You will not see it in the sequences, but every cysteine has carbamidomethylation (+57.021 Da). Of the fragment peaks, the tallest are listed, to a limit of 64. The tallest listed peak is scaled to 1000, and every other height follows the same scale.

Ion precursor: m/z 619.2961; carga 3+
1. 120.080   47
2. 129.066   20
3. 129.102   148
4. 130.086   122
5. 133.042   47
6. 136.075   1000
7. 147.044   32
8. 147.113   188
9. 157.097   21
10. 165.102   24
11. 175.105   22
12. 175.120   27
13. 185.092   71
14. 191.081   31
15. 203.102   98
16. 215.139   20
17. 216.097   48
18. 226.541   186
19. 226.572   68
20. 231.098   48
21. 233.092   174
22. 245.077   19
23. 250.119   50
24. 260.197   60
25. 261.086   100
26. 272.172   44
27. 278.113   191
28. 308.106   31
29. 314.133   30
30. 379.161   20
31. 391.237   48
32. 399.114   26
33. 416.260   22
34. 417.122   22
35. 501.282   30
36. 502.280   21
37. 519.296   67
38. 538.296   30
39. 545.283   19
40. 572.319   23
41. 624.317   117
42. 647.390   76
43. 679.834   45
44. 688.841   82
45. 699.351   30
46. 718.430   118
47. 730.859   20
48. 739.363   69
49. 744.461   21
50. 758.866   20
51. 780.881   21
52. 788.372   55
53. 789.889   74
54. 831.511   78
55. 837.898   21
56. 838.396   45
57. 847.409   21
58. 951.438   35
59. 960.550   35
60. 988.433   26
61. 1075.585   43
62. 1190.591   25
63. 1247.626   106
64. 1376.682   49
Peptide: YNTTEGDDELAKQMIK
Certainty: 0.99
Elemental formula: C78H126N20O30S
Calculated monoisotopic mass: 1854.8669 Da
Error: -0.3 ppm
Share of listed intensity explained: 74%
Specificity: one end was not made by the enzyme
Residues whose order the peaks leave open: Y1-N2, G6-D7
Matched peaks:
y1-H2O: 129.102
y1-NH3: 130.086
immonium Y: 136.075
y1: 147.113
int(TT-H2O): 185.092
int(TT): 203.102
int(NT): 216.097
int(TE): 231.098
int(DE): 245.077
a2: 250.119
y2: 260.197
b2-NH3: 261.086
b2: 278.113
b3: 379.161
y3: 391.237
y7++: 416.260
int(EGDD): 417.122
y4-H2O: 501.282
y4: 519.296
y9++: 538.296
y11++: 624.317
y5: 647.390
y12-H2O++: 679.834
y12++: 688.841
y6: 718.430
y13++: 739.363
y14-H2O++: 780.881
y14++: 789.889
y7: 831.511
y15-H2O++: 837.898
y15-NH3++: 838.396
y8: 960.550
y9: 1075.585
y11: 1247.626
y12: 1376.682

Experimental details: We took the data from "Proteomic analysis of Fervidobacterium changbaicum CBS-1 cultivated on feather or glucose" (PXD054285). The analysed material came from Fervidobacterium changbaicum. Proteolytic enzyme: trypsin. The instrument was Orbitrap Exploris 480.